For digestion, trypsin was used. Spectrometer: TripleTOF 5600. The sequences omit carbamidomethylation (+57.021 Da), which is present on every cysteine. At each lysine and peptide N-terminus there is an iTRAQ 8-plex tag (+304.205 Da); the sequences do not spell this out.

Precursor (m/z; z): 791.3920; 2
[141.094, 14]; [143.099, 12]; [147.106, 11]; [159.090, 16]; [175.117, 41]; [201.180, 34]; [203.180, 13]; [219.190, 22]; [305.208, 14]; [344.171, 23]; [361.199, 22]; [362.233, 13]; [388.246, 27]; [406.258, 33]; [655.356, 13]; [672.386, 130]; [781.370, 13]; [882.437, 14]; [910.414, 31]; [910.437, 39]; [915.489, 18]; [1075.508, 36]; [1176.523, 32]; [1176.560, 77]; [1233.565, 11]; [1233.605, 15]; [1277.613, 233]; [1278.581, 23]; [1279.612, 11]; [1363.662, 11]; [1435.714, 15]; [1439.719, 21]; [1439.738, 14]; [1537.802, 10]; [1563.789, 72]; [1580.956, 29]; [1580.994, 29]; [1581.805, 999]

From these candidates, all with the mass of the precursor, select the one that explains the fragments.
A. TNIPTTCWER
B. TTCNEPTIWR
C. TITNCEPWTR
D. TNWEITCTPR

B, TTCNEPTIWR. b and y ion matches: 3 for A, 8 for B, 3 for C and 3 for D.

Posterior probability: 99%
Annotation: 1581.805 -> prec, 672.386 -> y5, 1176.560 -> y9, 175.117 -> y1, 1075.508 -> y8, 406.258 -> b1, 910.414 -> b5, 344.171 -> y2-NH3, 361.199 -> y2, 159.090 -> imm(W), 655.356 -> y5-NH3, 781.370 -> b4